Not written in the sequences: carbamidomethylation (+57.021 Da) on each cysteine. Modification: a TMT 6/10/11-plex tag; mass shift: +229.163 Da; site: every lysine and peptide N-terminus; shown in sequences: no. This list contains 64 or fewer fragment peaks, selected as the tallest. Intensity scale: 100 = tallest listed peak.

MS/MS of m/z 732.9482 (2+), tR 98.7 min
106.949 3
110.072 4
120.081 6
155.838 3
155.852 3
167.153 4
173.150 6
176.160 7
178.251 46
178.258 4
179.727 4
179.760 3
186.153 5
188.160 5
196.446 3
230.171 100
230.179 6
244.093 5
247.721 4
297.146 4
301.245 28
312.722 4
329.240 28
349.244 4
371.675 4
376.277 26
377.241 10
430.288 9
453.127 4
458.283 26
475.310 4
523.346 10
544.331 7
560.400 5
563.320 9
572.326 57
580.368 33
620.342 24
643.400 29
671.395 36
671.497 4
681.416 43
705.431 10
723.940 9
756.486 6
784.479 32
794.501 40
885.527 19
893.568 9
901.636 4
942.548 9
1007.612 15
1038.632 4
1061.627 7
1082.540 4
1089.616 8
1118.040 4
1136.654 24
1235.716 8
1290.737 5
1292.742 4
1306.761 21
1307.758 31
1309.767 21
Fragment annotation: y1 +K (376.28); y2 +F (523.35); y3 +G (580.37); y4 +T (681.42); y5 +L (794.50); y6 +V (893.57); y7 +N (1007.61); y8 +E (1136.65); b1 +V (329.24); b2 +E (458.28); b3 +N (572.33); b4 +V (671.40); b5 +L (784.48); b6 +T (885.53); b7 +G (942.55); b8 +F (1089.62); a1 (301.25); a2 (430.29); a3 (544.33); a4 (643.40); a5 (756.49); a8 (1061.63); prec-18^2 (723.94); int. EN (244.09); imm(F) (120.08); whole tag (230.17)
Interpretation: VENVLTGFK
Probability correct: 99%
Modified residues: only the fixed ones; Molecular formula: C62[13C]8H115N13[15N]2O18; Precursor error: +4.4 ppm; Backbone bonds with an ion: 8 of 8; From protein: Phosphoglucomutase (Dhaf_2815, B8FXC0); Position in protein: 372-380; Protein's organism: Desulfitobacterium hafniense; Stretches of unproven order: none

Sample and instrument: Material from Desulfitobacterium hafniense DCB-2 was analysed. Sample details: strain: DCB-2; material: cells; extract: OFF-Gel peptide fraction; fraction: 04. Enzyme: trypsin. The measurements used Orbitrap Fusion Lumos as the mass spectrometer and HCD for fragmentation.